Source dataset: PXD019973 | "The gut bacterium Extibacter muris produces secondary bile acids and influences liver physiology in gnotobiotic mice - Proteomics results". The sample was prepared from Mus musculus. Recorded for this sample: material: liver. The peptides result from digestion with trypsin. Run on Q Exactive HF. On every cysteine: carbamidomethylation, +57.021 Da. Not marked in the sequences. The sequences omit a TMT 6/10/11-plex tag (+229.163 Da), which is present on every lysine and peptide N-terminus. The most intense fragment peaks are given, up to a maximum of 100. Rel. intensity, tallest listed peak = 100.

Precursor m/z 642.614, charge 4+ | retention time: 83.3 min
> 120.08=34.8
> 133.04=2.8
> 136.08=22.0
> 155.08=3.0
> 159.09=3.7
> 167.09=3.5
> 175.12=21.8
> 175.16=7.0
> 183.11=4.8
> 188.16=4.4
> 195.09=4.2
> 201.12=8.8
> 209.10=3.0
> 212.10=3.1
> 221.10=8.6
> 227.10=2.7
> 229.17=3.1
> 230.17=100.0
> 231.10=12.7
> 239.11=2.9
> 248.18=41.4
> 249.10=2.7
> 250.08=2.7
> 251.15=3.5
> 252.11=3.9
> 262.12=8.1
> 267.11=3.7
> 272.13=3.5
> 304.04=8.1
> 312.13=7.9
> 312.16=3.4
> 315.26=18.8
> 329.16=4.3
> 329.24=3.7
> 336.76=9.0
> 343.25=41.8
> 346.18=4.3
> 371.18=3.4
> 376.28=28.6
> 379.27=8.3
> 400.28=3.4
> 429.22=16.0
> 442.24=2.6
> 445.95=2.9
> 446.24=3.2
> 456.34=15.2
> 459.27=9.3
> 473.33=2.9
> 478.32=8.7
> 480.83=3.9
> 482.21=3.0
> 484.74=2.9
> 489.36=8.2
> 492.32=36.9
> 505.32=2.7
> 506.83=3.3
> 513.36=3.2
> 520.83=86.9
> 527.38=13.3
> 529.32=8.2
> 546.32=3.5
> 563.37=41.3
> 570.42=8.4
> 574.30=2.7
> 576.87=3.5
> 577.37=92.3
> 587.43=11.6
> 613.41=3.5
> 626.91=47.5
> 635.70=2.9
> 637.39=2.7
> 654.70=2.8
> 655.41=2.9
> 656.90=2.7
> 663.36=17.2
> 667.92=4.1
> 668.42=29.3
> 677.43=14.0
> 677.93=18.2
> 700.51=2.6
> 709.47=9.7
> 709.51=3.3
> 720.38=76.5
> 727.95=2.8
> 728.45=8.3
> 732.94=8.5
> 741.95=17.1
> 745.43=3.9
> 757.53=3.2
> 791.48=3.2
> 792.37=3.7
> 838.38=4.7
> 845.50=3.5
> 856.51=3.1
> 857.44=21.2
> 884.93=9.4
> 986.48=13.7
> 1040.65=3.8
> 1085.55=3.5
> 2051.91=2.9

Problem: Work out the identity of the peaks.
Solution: Imm-F at 120.08, int GP at 155.08, int HG-CO at 167.09, y1 at 175.12, int VT-H2O at 183.11, int HG at 195.09, int VT at 201.12, int PE at 227.10, intact tag at 230.17, int TE at 231.10, int EH-CO at 239.11, int EH-H2O at 249.10, int HGG at 252.11, int GGF at 262.12, int EH at 267.11, y2-NH3 at 272.13, y3-NH3 at 329.16, y3 at 346.18, b3++ at 379.27, y8++ at 429.22, y4-NH3 at 442.24, y4 at 459.27, y9-H2O++ at 484.74, b5++ at 492.32, b6++ at 520.83, b7++ at 577.37, b1 at 587.43, b8++ at 626.91, b14+++ at 635.70, b15+++ at 654.70, y6 at 663.36, b9-H2O++ at 668.42, b9++ at 677.43, b9++ M+1 at 677.93, b2 at 700.51, y7 at 720.38, b10-H2O++ at 732.94, b10++ at 741.95, b3 at 757.53, b11++ at 791.48, y8 at 857.44, y9 at 986.48, b6 at 1040.65, y10 at 1085.55

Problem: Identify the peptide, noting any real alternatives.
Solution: KIGPEGLVTEVEHGGFLGNR (prob. 0.99)

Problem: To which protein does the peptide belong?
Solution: Pyruvate kinase PKLR (Pklr, P53657), residues 230 to 249.